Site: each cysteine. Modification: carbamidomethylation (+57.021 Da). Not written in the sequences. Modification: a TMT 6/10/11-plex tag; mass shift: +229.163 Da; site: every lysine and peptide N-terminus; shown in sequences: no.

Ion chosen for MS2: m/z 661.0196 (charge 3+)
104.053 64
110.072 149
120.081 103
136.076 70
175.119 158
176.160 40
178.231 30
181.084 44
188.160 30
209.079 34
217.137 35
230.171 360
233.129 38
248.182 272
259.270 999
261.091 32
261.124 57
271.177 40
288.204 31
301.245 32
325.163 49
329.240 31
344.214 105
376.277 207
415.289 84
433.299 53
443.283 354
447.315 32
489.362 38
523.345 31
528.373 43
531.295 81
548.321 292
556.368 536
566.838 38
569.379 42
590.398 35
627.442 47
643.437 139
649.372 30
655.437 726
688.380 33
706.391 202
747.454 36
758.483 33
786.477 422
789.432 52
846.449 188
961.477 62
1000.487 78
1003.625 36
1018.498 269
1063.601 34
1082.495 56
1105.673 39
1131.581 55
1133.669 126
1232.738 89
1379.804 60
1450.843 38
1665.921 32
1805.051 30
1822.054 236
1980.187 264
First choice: NVIVMIGDGM[Oxidation]GTPYIR 99%
Modifications: oxidation on M10
Elemental formula: C84[13C]4H146N21[15N]O25S2
Share of listed intensity explained: 56%
Source protein: Alkaline phosphatase 4 (phoA, P19406)
Organism: Bacillus subtilis
Neutral mass: 1980.037 Da
Residues the ladder does not order: G7-M10, P13-Y14
Ions assigned:
104.053 64 M immonium
110.072 149 none
120.081 103 none
136.076 70 Y immonium
175.119 158 y1
176.160 40 none
178.231 30 none
181.084 44 none
188.160 30 none
209.079 34 none
217.137 35 none
230.171 360 intact tag
233.129 38 internal PY-CO
248.182 272 none
259.270 999 none
261.091 32 none
261.124 57 internal PY
271.177 40 y2-NH3
288.204 31 y2
301.245 32 none
325.163 49 none
329.240 31 none
344.214 105 b1
376.277 207 none
415.289 84 a2
433.299 53 none
443.283 354 b2
447.315 32 none
489.362 38 none
523.345 31 none
528.373 43 a3
531.295 81 y4-NH3
548.321 292 y4
556.368 536 b3
566.838 38 none
569.379 42 none
590.398 35 none
627.442 47 a4
643.437 139 none
649.372 30 y5
655.437 726 b4
688.380 33 y6-H2O
706.391 202 y6
747.454 36 none
758.483 33 a5
786.477 422 b5
789.432 52 y7-CH4SO
846.449 188 y8-CH4SO
961.477 62 y9-CH4SO
1000.487 78 none
1003.625 36 none
1018.498 269 y10-CH4SO
1063.601 34 none
1082.495 56 y10
1105.673 39 none
1131.581 55 y11-CH4SO
1133.669 126 none
1232.738 89 none
1379.804 60 none
1450.843 38 none
1665.921 32 none
1805.051 30 none
1822.054 236 none
1980.187 264 none

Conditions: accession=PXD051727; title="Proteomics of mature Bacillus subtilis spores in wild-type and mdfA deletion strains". The biological material was derived from Bacillus subtilis PY79. Recorded for this sample: strain: PY79; material: mature spores; extract: high pH reversed-phase peptide fraction; fraction: 6. The proteins were cleaved with trypsin. What were the spectra measured on? Orbitrap Fusion.